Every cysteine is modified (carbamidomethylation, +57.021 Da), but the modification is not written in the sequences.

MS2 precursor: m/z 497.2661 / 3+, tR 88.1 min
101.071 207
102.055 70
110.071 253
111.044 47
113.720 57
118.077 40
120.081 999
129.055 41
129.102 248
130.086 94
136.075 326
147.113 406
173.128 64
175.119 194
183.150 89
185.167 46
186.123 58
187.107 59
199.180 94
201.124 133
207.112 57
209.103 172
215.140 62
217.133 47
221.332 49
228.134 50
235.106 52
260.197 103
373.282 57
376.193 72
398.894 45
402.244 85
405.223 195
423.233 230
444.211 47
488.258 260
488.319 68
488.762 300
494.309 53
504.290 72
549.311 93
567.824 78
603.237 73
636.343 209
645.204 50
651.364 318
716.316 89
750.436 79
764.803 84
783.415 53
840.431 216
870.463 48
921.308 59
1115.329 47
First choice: HALTVQGFSFLNR
Est. probability: 0.99
Alternative assignments: none
Molecular formula: C68H104N20O18; Calculated monoisotopic mass: 1488.7837 Da; Precursor error: -4.9 ppm; Source protein: General transcription factor IIIC, polypeptide 3 (Gtf3c3, Q3TMP1); Protein positions: 786-798; Protein's organism: Mus musculus; Precursor neutral mass: 1488.776 Da
Explained peaks: Q immonium at 101.071, H immonium at 110.071, F immonium at 120.081, y1 at 175.119, b2 at 209.103, y3 at 402.244, b4-H2O at 405.223, b4 at 423.233, b5-H2O at 504.290, y4 at 549.311, y5 at 636.343, y6 at 783.415, y7 at 840.431

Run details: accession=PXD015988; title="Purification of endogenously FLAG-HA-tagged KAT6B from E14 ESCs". The sample originates from Mus musculus. Experimental condition: strain: E14 embryonic stem cells; material: nuclear extract; genotype: endogenous N-terminal FLAG-HA-tagged Kat6b; treatment: FLAG affinity purification, bait KAT6B; extract: anti-FLAG pull-down eluate, in-gel trypsin digest. The protein sample was treated with trypsin for digestion. Acquired on Orbitrap Fusion Lumos with HCD.